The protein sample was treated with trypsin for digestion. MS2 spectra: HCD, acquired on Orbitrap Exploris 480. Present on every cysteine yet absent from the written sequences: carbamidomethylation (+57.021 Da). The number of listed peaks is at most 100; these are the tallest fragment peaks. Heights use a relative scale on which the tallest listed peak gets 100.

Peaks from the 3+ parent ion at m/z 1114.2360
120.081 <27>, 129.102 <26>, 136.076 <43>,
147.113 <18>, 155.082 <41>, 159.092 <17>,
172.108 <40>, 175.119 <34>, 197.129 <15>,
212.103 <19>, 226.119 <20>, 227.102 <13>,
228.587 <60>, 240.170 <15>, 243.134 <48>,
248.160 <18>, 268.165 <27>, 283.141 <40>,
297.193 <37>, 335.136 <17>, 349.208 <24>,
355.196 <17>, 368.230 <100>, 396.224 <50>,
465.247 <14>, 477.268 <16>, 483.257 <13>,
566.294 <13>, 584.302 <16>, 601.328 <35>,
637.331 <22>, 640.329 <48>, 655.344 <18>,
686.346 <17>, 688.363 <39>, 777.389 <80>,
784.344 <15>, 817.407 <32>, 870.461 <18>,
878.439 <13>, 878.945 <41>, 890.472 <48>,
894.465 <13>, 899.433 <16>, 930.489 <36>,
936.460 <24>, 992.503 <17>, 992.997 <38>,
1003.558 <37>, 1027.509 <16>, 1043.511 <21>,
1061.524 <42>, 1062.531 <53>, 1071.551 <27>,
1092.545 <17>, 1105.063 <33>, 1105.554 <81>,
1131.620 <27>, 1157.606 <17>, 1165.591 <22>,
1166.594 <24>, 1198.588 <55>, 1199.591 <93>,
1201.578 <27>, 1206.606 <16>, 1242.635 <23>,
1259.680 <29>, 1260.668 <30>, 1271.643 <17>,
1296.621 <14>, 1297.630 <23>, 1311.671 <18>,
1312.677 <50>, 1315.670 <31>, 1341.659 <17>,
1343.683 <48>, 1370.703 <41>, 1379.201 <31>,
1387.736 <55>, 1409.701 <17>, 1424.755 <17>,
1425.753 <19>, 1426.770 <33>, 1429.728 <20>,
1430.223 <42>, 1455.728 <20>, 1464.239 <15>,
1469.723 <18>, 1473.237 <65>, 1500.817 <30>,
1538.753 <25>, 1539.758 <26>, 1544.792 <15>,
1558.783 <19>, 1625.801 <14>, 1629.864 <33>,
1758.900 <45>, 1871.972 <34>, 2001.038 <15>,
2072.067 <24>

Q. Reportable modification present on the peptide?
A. No, none.

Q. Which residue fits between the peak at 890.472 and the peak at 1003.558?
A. The peaks are 113.086 apart, matching leucine or isoleucine (L/I) with residue mass 113.084.

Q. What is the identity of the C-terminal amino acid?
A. Lysine, written K.

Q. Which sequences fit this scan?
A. AGPGLSTAGSLDLEAELEEIQQQLLHYQTTK, 99%

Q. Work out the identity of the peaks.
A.
ion	m/z
a5	368.230
y6	777.389
y26^2	1473.237
y11	1387.736
b5	396.224
internal LE	243.134
y5	640.329
y7	890.472
y23^2	1343.683
y14	1758.900
imm(Y)	136.076
y25^2+i	1430.223
internal GP	155.082
y11-NH3	1370.703
b4	283.141
y16-NH3^2+i	992.997
y8	1003.558
y15	1871.972
y13	1629.864
y24^2	1379.201
y12	1500.817
y10	1259.680
y9	1131.620
internal PGL	268.165
y29^3	1071.551
y1-H2O	129.102
b29-NH3^2	1538.753
y17	2072.067
y3	349.208
y10-NH3	1242.635
b8-H2O	637.331
b3	226.119
y25^2	1429.728
internal GPG	212.103
b16	1469.723
b8	655.344
y2	248.160
y1	147.113
y18-NH3^2	1092.545
y21^2	1271.643
internal PGLS	355.196
y19^2	1157.606
y16-NH3^2	992.503
y20-NH3^2	1206.606
b7	584.302
y4	477.268
b12	1027.509
y16	2001.038
y26-H2O^2	1464.239
b6-H2O	465.247
b11-H2O	894.465
b6	483.257
b7-H2O	566.294